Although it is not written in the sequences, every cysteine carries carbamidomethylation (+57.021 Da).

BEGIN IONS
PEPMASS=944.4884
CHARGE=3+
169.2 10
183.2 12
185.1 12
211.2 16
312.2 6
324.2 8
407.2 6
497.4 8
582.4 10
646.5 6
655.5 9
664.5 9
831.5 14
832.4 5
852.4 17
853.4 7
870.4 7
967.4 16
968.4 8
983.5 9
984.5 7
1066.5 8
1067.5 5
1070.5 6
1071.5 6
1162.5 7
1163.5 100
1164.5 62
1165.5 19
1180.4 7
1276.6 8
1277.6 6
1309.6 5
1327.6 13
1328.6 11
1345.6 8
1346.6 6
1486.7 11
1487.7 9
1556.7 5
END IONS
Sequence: no peptide assigned

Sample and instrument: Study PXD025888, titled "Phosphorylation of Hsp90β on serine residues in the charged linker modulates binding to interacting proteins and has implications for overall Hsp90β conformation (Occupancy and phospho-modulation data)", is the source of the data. The sample material stems from Homo sapiens. The instrument in this experiment was Orbitrap Fusion. Expect fragment mass errors of up to 0.5 m/z.